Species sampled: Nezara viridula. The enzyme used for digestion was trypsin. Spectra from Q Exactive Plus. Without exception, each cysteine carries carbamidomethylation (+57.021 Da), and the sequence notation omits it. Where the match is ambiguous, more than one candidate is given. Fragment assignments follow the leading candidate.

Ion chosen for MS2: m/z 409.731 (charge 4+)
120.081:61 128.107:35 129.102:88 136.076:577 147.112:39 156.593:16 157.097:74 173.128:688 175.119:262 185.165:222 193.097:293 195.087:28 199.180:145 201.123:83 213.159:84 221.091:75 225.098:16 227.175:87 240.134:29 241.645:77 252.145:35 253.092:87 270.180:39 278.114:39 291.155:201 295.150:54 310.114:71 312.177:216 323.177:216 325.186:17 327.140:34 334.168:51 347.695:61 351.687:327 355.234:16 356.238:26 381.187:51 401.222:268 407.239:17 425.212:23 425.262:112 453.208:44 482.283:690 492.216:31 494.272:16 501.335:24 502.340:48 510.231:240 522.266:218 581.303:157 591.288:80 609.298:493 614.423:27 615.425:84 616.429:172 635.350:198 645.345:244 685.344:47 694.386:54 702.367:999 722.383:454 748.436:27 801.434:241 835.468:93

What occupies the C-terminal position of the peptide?
R, arginine.

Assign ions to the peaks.
702.367 [y6] | 482.283 [y4] | 173.128 [a2] | 136.076 [immonium Y] | 609.298 [b6] | 722.383 [b7] | 351.687 [y6++] | 193.097 [int GY-CO] | 401.222 [y7++] | 175.119 [y1] | 645.345 [y5] | 801.434 [y7] | 510.231 [b5] | 185.165 [int VL-CO] | 323.177 [y5++] | 312.177 [y2] | 581.303 [a6] | 199.180 [int LI-CO] | 425.262 [y3] | 835.468 [b8] | 129.102 [int GV-CO] | 253.092 [int DH] | 227.175 [int LI] | 213.159 [int VL] | 201.123 [b2] | 591.288 [b6-H2O] | 241.645 [y4++] | 221.091 [int GY] | 157.097 [int GV] | 310.114 [int DHG] | 694.386 [a7] | 295.150 [y2-NH3] | 685.344 [y6-NH3] | 453.208 [b4] | 278.114 [int GYG] | 270.180 [int GVL] | 492.216 [b5-H2O] | 195.087 [int HG] | 425.212 [a4] | 407.239 [int HGVL] | 156.593 [y2++] | 225.098 [int DH-CO]

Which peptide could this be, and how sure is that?
  SLDHGVLIVGYGIHR 99%

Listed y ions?
y1, y2, y3, y4, y5, y6 and y7.

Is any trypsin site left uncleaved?
None were missed.

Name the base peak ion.
m/z 702.367 corresponds to y6, i.e. the last 6 residues (GYGIHR), charge 1+.